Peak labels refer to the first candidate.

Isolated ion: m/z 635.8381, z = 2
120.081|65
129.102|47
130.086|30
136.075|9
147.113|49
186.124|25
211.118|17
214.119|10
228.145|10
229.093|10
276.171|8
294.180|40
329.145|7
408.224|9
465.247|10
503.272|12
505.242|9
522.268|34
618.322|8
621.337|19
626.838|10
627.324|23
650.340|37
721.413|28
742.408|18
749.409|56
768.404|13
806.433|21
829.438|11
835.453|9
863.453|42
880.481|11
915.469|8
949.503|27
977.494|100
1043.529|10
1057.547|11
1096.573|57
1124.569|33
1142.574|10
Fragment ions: immonium F (120.081) | y1-H2O (129.102) | y1-NH3 (130.086) | y1 (147.113) | b2-NH3 (211.118) | internal-VGG (214.119) | b2 (228.145) | internal-GGN (229.093) | y2-H2O (276.171) | y2 (294.180) | y3 (408.224) | y4 (465.247) | b4 (503.272) | y5-NH3 (505.242) | y5 (522.268) | y6 (621.337) | p-H2O^2+ (626.838) | p-NH3^2+ (627.324) | b5 (650.340) | a6 (721.413) | b6 (749.409) | y7 (768.404) | b7 (806.433) | a8 (835.453) | b8 (863.453) | y8 (915.469) | a9 (949.503) | b9 (977.494) | y9 (1043.529) | a10 (1096.573) | b10 (1124.569)
Ranking:
#1 ARQFFVGGNFK, very strong, 99%
Modified residues: none
Calculated monoisotopic mass: 1269.6618 Da
Error: -0.2 ppm
Intensity explained: 89%
Taxon: Sordaria macrospora
Measured neutral mass: 1269.662 Da

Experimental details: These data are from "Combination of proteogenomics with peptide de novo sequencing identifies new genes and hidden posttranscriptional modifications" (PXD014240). The specimen is from Sordaria macrospora. The sample: strain: R19027 (wild type); genotype: wild type; genome: PRJNA391581; material: mycelium; time: 7 days; medium: BMM liquid medium; method: trypsin digestion, pH 8. Digested with trypsin.